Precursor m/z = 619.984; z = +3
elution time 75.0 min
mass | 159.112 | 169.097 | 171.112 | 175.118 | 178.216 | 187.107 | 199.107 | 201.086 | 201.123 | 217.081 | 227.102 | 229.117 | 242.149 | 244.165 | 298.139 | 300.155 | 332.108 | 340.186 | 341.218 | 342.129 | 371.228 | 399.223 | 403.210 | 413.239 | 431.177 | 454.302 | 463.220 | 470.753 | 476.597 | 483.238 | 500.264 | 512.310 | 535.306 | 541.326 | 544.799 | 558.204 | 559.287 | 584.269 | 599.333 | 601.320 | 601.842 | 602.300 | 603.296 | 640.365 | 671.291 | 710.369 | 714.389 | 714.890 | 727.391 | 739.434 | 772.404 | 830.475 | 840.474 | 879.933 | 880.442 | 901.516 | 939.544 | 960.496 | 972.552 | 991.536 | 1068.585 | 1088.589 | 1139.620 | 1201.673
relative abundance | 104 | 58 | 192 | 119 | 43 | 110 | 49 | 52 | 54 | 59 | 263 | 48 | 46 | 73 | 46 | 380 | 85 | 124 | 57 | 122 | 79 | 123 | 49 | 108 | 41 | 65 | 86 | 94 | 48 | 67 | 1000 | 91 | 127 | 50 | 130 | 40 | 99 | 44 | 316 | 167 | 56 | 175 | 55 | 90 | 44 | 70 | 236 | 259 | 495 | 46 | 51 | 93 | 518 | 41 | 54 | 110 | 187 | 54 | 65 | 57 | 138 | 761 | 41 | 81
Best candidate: VSEDPELPYMRPPLSK 90%
PTMs: none
Monoisotopic mass: 1856.9342 Da
Matched intensity: 23%
Bonds covered: 7 of 15
Taxon: Homo sapiens
Measured neutral mass: 1856.930 Da
Stretches of unproven order: E3-D4, P5-E6, Y9-R11, P12-K16
Ions assigned: 159.11 (a2) | 169.10 (b2-H2O) | 187.11 (b2) | 298.14 (b3-H2O) | 431.18 (b4) | 541.33 (y5) | 544.80 (y9(2+)) | 714.39 (y12(2+)) | 714.89 (y12(2+) 13C) | 879.93 (y15(2+)) | 880.44 (y15(2+) 13C) | 991.54 (y8) | 1088.59 (y9) | 1201.67 (y10)

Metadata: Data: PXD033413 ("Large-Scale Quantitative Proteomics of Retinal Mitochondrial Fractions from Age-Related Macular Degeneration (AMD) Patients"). Material from Homo sapiens was analysed. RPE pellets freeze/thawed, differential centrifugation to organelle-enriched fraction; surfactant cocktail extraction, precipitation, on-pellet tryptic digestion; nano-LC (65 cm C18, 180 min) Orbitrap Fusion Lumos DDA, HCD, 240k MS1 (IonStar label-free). Recorded for this sample: material: retinal pigment epithelium, organelle-enriched fraction; clinical group: early AMD (Minnesota Grading System stage 2). Protein digestion was performed with trypsin. Acquisition instrument: Orbitrap Fusion Lumos.